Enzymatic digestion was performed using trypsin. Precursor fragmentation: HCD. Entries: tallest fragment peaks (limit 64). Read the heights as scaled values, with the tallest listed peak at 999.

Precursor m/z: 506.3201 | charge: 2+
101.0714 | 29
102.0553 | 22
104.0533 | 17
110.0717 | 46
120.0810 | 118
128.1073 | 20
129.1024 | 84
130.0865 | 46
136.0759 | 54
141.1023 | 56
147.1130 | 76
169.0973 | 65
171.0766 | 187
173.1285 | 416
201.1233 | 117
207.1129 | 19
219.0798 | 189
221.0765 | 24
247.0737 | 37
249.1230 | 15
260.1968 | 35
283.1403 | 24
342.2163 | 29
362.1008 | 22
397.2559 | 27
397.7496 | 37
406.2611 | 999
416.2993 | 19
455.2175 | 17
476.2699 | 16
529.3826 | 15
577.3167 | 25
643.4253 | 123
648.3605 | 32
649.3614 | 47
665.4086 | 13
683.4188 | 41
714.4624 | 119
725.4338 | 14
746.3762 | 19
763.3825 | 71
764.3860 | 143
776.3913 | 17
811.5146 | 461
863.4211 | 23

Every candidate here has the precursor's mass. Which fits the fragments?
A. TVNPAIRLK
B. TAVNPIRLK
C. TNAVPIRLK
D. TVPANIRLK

Answer: D, TVPANIRLK. b and y ions matched in the spectrum: 7 for A, 4 for B, 4 for C and 9 for D.

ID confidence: 99%
Marked peaks:
mz,ion
406.2611,y7^2
811.5146,y7
173.1285,a2
643.4253,y5
714.4624,y6
201.1233,b2
129.1024,y1-H2O
147.1130,y1
169.0973,int(PA)
141.1023,int(PA-CO)
130.0865,y1-NH3
397.7496,y7-NH3^2
260.1968,y2
283.1403,int(PAN)
416.2993,y3
529.3826,y4
665.4086,int(PANIRL)